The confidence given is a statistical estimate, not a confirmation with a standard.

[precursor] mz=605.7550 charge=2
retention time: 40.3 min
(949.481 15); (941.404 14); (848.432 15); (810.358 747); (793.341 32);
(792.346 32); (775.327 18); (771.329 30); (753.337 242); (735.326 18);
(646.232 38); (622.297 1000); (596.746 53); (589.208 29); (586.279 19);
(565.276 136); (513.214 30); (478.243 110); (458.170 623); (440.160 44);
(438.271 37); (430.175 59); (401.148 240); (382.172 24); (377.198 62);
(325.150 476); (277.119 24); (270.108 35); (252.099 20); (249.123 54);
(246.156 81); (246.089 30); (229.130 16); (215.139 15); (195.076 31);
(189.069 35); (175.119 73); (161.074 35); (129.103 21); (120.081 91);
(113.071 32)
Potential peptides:
* [-17.0265]-QTGMGMGSTMAR, high, 99%
Modifications: cyclisation to pyroglutamate on the N-terminus | Chemical formula: C46H79N15O17S3 | Precursor mass error: +1.2 ppm | Explained intensity: 80% | Protein's organism: Homo sapiens
Peak labels:
622.30,y6
810.36,y8
458.17,b5
753.34,y7
401.15,b4
565.28,y5
478.24,y4
246.16,y2
175.12,y1
377.20,y3
430.18,a5
596.75,precursor-18^2
440.16,b5-18
646.23,b7
270.11,b3
189.07,int(GM)
161.07,int(GM-28)
792.35,y8-18
195.08,b2-18
246.09,int(GMG)
589.21,b6
252.10,b3-18
735.33,y7-18
229.13,y2-17
941.40,y9

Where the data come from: Sample source (organism): Homo sapiens. Proteins were proteolysed with trypsin. Fragmentation was done with HCD.